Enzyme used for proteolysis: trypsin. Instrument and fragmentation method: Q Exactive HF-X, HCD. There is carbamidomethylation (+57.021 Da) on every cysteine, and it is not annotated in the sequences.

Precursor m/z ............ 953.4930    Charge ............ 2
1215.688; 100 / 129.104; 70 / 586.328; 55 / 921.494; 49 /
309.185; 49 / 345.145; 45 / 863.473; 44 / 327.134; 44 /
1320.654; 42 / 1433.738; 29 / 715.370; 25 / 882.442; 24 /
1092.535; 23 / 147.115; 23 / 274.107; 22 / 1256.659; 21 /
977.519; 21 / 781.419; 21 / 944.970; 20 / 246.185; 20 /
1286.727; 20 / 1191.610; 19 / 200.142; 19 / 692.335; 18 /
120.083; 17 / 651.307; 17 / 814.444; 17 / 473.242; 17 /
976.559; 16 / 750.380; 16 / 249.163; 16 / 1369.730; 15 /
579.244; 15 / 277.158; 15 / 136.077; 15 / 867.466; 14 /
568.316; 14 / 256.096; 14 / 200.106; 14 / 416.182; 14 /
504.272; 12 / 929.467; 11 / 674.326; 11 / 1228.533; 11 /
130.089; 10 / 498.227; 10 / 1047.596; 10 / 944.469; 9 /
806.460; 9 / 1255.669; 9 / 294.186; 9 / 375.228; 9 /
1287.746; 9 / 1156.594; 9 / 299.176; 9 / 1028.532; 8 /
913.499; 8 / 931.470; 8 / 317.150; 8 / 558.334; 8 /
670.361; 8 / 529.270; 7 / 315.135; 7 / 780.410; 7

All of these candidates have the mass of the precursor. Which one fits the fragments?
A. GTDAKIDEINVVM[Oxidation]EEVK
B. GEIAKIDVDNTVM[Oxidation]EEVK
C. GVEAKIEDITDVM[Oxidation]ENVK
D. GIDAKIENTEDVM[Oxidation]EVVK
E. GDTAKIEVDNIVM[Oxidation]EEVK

It is E, GDTAKIEVDNIVM[Oxidation]EEVK.

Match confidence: secure
Peak annotations: 147.115 = y1, 246.185 = y2, 375.228 = y3, 504.272 = y4, 651.307 = y5, 750.380 = y6, 863.473 = y7, 977.519 = y8, 1092.535 = y9, 1191.610 = y10, 1320.654 = y11, 1433.738 = y12, 781.419 = y13++, 867.466 = y15++, 274.107 = b3, 345.145 = b4, 473.242 = b5, 586.328 = b6, 715.370 = b7, 814.444 = b8, 929.467 = b9, 1156.594 = b11, 1255.669 = b12, 129.104 = y1-H2O, 130.089 = y1-NH3, 1028.532 = y9-CH4SO, 1256.659 = y11-CH4SO, 1369.730 = y12-CH4SO, 256.096 = b3-H2O, 327.134 = b4-H2O, 568.316 = b6-H2O, 317.150 = a4, 558.334 = a6, 921.494 = precursor-CH4SO++, 944.970 = precursor-NH3++, 200.142 = internal-AK